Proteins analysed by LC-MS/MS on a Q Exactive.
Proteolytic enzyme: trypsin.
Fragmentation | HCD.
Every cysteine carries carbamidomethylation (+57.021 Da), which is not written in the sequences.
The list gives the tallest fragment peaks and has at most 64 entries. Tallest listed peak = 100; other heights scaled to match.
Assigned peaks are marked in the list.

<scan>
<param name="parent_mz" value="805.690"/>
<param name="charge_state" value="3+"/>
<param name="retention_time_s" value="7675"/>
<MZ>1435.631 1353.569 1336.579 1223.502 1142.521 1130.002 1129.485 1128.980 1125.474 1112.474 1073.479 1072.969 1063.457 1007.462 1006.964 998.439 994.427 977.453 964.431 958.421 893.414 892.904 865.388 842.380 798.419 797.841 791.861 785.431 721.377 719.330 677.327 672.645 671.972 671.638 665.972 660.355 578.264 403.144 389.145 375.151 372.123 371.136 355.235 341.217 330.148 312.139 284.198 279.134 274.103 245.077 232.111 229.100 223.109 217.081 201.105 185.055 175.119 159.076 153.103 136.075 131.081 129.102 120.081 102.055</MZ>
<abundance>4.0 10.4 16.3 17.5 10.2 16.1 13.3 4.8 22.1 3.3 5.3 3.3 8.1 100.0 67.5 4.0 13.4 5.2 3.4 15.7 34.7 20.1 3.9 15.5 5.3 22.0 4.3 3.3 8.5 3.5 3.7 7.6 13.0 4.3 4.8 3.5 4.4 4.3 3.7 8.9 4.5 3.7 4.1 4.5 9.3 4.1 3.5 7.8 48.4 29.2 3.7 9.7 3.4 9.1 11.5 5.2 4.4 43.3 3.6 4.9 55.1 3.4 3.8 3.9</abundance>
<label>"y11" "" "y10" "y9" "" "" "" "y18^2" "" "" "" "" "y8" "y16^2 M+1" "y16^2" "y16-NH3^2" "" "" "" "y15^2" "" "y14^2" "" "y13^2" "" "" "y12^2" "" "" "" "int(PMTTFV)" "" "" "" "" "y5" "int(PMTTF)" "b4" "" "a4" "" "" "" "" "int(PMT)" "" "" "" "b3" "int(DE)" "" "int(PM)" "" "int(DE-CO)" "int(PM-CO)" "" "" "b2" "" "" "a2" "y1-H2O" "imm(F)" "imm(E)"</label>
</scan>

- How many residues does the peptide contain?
  Its length is 20 residues.

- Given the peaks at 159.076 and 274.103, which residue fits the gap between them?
  The two peaks differ by 115.027; this matches aspartate (D), residue mass 115.027.

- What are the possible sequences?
  * SADEPMTTFVLCNECGNRWK, probability 99%

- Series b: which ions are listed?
  b2, b3 and b4.